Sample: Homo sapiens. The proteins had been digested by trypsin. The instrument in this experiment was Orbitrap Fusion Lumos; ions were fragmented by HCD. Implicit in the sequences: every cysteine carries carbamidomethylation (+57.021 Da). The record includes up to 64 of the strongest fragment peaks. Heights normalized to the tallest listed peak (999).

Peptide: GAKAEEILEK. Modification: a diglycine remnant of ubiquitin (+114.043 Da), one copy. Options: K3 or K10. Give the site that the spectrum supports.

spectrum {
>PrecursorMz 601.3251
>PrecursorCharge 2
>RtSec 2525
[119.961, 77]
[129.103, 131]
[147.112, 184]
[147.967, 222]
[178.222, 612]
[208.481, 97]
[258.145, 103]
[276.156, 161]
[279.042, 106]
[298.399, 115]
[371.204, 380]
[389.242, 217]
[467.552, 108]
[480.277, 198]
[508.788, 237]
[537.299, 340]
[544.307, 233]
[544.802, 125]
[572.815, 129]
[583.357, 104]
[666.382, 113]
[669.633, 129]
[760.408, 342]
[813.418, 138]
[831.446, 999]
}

The modification is on K3: GAK[+114.0429]AEEILEK. Localization to K3 is in line with b3 at 371.204, y6 at 760.408 and y7 at 831.446; localization to K10 is not.

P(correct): 99%
Assigned peaks: 147.112 (y1 +K), 276.156 (y2 +E), 389.242 (y3 +L), 760.408 (y6 +EEI), 831.446 (y7 +A), 537.299 (y8(2+) +K[+114.0429]), 572.815 (y9(2+) +A), 371.204 (b3 +GAK[+114.0429]), 813.418 (b7), 129.103 (y1-H2O), 258.145 (y2-H2O)